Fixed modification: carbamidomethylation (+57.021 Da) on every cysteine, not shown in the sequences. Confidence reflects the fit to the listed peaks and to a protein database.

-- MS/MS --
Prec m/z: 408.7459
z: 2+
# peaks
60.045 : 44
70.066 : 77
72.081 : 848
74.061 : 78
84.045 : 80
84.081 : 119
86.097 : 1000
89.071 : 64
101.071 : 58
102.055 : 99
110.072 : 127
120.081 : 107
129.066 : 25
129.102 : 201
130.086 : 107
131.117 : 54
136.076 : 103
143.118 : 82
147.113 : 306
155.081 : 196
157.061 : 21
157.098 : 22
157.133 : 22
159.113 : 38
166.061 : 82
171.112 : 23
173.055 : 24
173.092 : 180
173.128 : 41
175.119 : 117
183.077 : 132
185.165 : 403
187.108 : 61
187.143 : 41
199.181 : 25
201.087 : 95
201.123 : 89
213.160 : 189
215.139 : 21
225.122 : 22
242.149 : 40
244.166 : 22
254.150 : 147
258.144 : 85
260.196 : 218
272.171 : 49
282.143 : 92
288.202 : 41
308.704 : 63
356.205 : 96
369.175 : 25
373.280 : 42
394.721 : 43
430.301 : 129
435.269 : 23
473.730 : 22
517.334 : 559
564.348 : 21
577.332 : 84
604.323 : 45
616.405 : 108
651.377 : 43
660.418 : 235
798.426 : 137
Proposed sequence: EAVSGIIK (confidence 99%)
Modifications: none | Monoisotopic mass: 815.4753 Da | Share of listed intensity explained: 61% | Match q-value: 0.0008
Assigned peaks: immonium S at 60.045 | immonium V at 72.081 | immonium E-H2O at 84.045 | immonium K-NH3 at 84.081 | immonium L/I at 86.097 | a1 at 102.055 | y1-H2O at 129.102 | y1-NH3 at 130.086 | internal AV-CO at 143.118 | y1 at 147.113 | internal VS-CO at 159.113 | internal AV at 171.112 | a2 at 173.092 | b2-H2O at 183.077 | internal VS at 187.108 | b2 at 201.087 | internal AVS at 258.144 | y2 at 260.196 | b3-H2O at 282.143 | y6^2 at 308.704 | b4-H2O at 369.175 | y3 at 373.280 | y4 at 430.301 | y5 at 517.334 | y6 at 616.405

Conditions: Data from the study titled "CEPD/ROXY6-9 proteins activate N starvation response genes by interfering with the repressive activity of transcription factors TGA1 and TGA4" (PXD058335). Sample source (organism): Arabidopsis thaliana. Digestion: trypsin. Acquisition was done on Q Exactive HF. These are deconvoluted peaks, so an ion of higher charge, the precursor included, can appear at its 1+ m/z.